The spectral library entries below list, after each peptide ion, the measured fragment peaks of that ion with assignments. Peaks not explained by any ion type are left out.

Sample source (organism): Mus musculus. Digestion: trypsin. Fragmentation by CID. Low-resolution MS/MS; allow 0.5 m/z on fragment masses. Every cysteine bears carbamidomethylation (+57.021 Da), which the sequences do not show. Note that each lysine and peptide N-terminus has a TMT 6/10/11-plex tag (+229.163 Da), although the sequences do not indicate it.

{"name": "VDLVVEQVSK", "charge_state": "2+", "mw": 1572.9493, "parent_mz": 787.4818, "data": [[301.22,69,"a1"],[329.26,205,"b1"],[376.31,182,"y1"],[444.36,999,"b2"],[463.31,559,"y2"],[557.30,584,"b3"],[562.31,335,"y3"],[628.35,90,"a4"],[656.34,885,"b4"],[657.31,87,"b4 13C"],[673.41,86,"y4-NH3"],[690.45,644,"y4"],[691.53,119,"y4 13C"],[755.36,725,"b5"],[756.31,92,"b5 13C"],[778.62,554,"prec-H2O 2+"],[819.35,623,"y5"],[884.41,552,"b6"],[918.46,936,"y6"],[919.57,95,"y6 13C"],[1012.46,426,"b7"],[1017.53,407,"y7"],[1111.72,448,"b8"],[1130.61,899,"y8"],[1131.61,136,"y8 13C"],[1198.60,119,"b9"],[1245.64,446,"y9"]]}
Est. probability: 0.99

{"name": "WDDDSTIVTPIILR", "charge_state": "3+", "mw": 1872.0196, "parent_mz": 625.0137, "data": [[306.35,113,"y5 2+"],[356.92,86,"y6 2+"],[401.17,21,"y3"],[462.83,93,"y8 2+"],[513.42,33,"y9 2+"],[522.90,807,"b7-H2O 2+"],[531.88,675,"b7 2+"],[581.41,999,"b8 2+"],[611.31,422,"y5"],[612.18,105,"y5 13C"],[619.05,541,"prec-H2O 3+"],[631.99,298,"b9 2+"],[712.28,407,"y6"],[713.32,174,"y6 13C"],[736.89,21,"b11 2+"],[761.02,22,"b4"],[811.30,520,"y7"],[812.35,239,"y7 13C"],[924.37,25,"y8"],[931.19,67,"b6-H2O"],[932.18,34,"b6-H2O 13C"],[949.18,150,"b6"],[950.22,70,"b6 13C"],[1062.24,89,"b7"],[1063.27,76,"b7 13C"],[1262.35,22,"b9"]]}
Est. probability: 0.99

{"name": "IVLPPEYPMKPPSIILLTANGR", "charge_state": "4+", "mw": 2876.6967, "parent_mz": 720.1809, "data": [[346.20,160,"y3"],[417.15,475,"y4"],[518.14,697,"y5"],[519.10,191,"y5 13C"],[521.39,265,"b7 2+"],[555.18,155,"b3"],[613.21,999,"y15 3+ or y6-H2O"],[626.33,261,"y12 2+"],[631.11,538,"y6"],[632.16,263,"y6 13C"],[744.19,195,"y7"],[878.31,319,"b6"],[879.25,121,"b6 13C"],[919.34,406,"y15 2+"],[1011.51,248,"b14 2+"],[1041.29,263,"b7"],[1042.30,200,"b7 13C"],[1067.60,160,"b15 2+"]]}
Est. probability: 0.99

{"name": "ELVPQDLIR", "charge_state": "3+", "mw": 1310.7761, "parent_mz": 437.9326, "data": [[175.01,22,"y1"],[286.26,224,"b3 2+"],[288.25,97,"y2"],[359.24,374,"b1"],[360.18,48,"b1 13C"],[371.24,607,"y6 2+"],[420.81,999,"y7 2+"],[431.96,263,"prec-H2O 3+"],[472.25,959,"b2"],[473.21,197,"b2 13C"],[477.25,337,"y8 2+"],[512.79,111,"b7 2+"],[571.27,233,"b3"],[572.30,58,"b3 13C"],[741.38,512,"y6"],[840.22,95,"y7"],[841.37,28,"y7 13C"]]}
Est. probability: 0.90

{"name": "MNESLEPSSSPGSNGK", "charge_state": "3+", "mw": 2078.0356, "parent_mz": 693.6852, "data": [[376.12,123,"y1"],[394.75,999,"y6 2+"],[433.23,144,"y2"],[438.13,152,"y7 2+"],[481.62,67,"y8 2+"],[547.21,93,"y3"],[559.25,181,"b8 2+"],[565.14,164,"y10-NH3 2+ or y10-H2O 2+"],[573.87,931,"y10 2+"],[593.53,99,"b9-H2O 2+"],[634.21,57,"y4"],[646.32,173,"b10 2+"],[687.45,134,"prec-H2O 3+"],[788.15,660,"y6"],[789.21,145,"y6 13C"],[804.09,102,"b5"],[823.59,62,"b14 2+"],[852.31,72,"b15 2+"],[933.15,727,"b6"],[934.22,203,"b6 13C"],[962.19,54,"y8"],[1117.42,41,"b8"],[1146.47,47,"y10"],[1204.21,46,"b9"],[1291.28,304,"b10"],[1292.35,135,"b10 13C"]]}
Est. probability: 0.99